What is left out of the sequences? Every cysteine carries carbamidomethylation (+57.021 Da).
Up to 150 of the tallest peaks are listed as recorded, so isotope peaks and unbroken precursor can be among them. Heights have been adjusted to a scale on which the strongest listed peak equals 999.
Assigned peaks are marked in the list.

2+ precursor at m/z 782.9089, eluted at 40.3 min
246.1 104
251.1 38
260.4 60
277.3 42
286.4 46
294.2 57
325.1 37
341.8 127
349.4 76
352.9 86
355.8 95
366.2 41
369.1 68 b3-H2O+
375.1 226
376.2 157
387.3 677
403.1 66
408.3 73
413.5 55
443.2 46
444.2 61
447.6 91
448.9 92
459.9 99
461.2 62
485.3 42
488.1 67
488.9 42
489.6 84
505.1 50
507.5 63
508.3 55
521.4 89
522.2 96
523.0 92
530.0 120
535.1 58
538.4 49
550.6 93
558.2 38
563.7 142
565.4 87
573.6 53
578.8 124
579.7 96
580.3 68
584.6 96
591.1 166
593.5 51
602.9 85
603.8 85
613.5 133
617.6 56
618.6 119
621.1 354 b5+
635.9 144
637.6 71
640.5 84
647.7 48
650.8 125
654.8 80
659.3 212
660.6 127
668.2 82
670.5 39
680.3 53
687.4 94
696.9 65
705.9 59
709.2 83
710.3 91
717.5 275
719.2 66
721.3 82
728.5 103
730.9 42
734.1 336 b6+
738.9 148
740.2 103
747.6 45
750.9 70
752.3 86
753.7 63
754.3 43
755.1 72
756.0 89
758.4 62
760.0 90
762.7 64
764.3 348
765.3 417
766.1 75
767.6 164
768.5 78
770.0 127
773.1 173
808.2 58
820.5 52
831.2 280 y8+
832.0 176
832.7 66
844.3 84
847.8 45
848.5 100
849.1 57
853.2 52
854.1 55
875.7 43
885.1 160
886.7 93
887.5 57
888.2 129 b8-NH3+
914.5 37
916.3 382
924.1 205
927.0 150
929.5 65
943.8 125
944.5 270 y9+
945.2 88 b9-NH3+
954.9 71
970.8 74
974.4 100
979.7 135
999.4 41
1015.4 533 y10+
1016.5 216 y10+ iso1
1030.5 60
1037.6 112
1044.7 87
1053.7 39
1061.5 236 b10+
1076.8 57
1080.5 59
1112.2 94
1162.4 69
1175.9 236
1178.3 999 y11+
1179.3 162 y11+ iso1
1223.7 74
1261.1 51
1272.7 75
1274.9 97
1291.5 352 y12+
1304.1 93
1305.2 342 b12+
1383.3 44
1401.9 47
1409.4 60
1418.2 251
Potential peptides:
* CLLYALNGGVDELK (0.99)
Error: +4.2 ppm; Cleavages seen: 7 of 13; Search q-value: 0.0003; From protein: Formate acetyltransferase (Amuc_1543, B2ULH7); Precursor neutral mass: 1563.803 Da

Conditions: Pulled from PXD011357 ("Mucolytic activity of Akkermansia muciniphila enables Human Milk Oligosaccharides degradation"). Species of origin: Akkermansia muciniphila ATCC BAA-835. Recorded for this sample: strain: Muc T (ATCC BAA-835); material: cells; genotype: wild type; medium: basal medium with 0.5% purified mucin; time: 15 h. Proteins were proteolysed with trypsin. Tandem mass spectra were obtained on LTQ Orbitrap by means of CID fragmentation. The fragment scans are low resolution (about ±0.5 m/z).